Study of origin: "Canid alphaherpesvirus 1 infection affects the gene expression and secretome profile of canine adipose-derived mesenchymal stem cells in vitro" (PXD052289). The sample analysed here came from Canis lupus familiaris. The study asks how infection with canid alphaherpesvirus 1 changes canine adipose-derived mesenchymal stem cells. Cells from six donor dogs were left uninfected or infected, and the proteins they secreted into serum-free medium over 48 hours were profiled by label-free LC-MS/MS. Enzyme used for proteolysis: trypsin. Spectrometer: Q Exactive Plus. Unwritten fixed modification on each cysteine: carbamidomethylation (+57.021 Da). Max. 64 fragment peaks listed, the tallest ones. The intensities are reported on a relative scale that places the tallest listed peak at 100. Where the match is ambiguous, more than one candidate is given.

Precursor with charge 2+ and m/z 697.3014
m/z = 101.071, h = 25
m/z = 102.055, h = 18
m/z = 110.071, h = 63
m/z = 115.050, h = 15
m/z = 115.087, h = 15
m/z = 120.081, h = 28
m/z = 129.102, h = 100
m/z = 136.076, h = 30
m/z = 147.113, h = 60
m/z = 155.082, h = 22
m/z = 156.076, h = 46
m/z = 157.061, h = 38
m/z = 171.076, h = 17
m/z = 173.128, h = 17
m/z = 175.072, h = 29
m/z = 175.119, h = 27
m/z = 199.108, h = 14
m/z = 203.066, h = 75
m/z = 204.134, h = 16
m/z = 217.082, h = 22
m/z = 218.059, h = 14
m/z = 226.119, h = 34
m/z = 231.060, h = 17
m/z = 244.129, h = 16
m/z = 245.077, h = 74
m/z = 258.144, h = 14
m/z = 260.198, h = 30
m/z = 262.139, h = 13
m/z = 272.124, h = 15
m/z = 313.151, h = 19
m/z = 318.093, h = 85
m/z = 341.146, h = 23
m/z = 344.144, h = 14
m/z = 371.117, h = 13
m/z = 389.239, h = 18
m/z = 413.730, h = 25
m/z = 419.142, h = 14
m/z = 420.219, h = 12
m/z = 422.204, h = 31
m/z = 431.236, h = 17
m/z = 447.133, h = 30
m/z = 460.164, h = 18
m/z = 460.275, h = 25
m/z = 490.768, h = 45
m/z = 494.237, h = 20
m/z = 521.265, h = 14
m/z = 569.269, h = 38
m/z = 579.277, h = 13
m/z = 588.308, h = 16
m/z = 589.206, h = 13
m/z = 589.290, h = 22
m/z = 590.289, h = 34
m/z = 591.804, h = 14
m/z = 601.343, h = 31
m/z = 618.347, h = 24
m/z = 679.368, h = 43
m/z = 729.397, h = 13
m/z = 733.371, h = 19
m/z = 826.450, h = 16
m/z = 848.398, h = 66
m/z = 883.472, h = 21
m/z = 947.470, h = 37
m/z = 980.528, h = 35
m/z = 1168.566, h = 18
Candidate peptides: {"SDDEVDDSAAELK": "99%"}
Error: -0.7 ppm
Matched intensity: 37%
Backbone bonds with an ion: 10 of 12
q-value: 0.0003
Protein match: Collagen alpha-3(VI) chain (COL6A3, A0A8I3Q026)
Location: 1348-1360
Assigned peaks: 102.055 -> imm(E), 129.102 -> y(1)-H2O, 147.113 -> y(1), 175.072 -> a(2), 203.066 -> b(2), 260.198 -> y(2), 272.124 -> internal AAE, 318.093 -> b(3), 344.144 -> internal DEV, 389.239 -> y(3), 419.142 -> a(4), 447.133 -> b(4), 460.275 -> y(4), 618.347 -> y(6), 733.371 -> y(7), 848.398 -> y(8), 947.470 -> y(9)